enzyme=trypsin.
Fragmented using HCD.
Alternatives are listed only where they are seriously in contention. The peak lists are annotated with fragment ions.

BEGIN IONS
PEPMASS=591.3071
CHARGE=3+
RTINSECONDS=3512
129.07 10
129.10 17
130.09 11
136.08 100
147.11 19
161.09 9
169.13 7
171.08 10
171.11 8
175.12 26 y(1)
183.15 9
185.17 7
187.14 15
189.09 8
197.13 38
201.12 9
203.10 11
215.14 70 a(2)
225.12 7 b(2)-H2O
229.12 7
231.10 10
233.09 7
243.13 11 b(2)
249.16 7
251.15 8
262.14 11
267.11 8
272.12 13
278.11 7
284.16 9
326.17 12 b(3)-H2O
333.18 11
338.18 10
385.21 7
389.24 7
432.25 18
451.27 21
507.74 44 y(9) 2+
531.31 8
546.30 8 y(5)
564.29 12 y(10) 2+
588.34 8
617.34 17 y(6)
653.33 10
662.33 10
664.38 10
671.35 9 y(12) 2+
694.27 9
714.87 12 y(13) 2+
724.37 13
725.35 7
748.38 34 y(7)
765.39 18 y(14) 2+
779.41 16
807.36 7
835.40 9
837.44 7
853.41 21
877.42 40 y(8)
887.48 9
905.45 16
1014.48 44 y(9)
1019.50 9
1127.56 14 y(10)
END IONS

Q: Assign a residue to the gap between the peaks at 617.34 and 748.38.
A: The observed gap, 131.04, agrees with the residue mass of methionine (M), 131.04.

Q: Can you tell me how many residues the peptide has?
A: Length: 16 residues.

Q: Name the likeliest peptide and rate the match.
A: EITSTIIHEMANSGLR
How sure: high, 99%

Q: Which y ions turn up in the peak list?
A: y1, y5, y6, y7, y8, y9, y10, y12, y13 and y14.

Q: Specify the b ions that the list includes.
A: b2.

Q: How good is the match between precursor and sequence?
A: theoretical_mz=591.3051; error=+3.4 ppm.